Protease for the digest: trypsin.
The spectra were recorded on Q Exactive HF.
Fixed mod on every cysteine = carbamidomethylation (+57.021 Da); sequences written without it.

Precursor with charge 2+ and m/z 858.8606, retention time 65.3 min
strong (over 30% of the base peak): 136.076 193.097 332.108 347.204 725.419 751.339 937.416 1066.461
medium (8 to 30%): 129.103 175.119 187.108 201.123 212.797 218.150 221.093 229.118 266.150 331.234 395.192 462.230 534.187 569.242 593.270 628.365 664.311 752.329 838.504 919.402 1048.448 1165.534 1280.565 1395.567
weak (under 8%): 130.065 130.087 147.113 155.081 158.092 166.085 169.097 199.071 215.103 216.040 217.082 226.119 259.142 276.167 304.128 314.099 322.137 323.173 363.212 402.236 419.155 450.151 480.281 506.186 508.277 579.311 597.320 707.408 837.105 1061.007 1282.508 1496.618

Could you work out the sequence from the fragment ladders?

For precursor m/z 858.8606 and charge 2+: neutral mass 1715.707 Da.

With water plus a proton (19.018) as the starting point, the y ladder from the C-terminus reads:
y1 175.119: +156.101 = R
y2 276.167: +101.048 = T
y3 347.204: +71.037 = A
y4 462.230: +115.026 = D
y5 593.270: +131.040 = M
y6 664.311: +71.041 = A
y7 751.339: +87.028 = S
y8 937.416: +186.077 = W
y9 1066.461: +129.045 = E
y10 1165.534: +99.073 = V
y11 1280.565: +115.031 = D
From the last y ion up to MH+: 436.15 = a gap, not read here

The b ions, taken from the N-terminus, build up from a proton (1.007):
b2 221.093: +220.086 = a gap, perhaps G + Y
b3 322.137: +101.044 = T

The complement of y 1280.565 lies 115.02 from b 322.137: D

These steps get as far as [220.086]TDDVEWSAMDATR, leaving the gaps open.

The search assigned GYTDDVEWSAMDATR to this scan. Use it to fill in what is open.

220.086 Da is GY, whose residues add up to 220.085.
Calculated mass 1715.710 Da; observed 1715.707 Da.

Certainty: 99%
Peak assignments:
175.12 y1
276.17 y2
347.20 y3
462.23 y4
593.27 y5
664.31 y6
751.34 y7
937.42 y8
1066.46 y9
1165.53 y10
1280.57 y11
1395.57 y12
1496.62 y13
221.09 b2
322.14 b3
158.09 y1-17
259.14 y2-17
919.40 y8-18
1048.45 y9-18
304.13 b3-18
419.16 b4-18
534.19 b5-18
193.10 a2
187.11 internal DV-28
199.07 internal TD-18
201.12 internal VE-28
215.10 internal DV
217.08 internal TD
229.12 internal VE
314.10 internal TDD-18
332.11 internal TDD
136.08 imm(Y)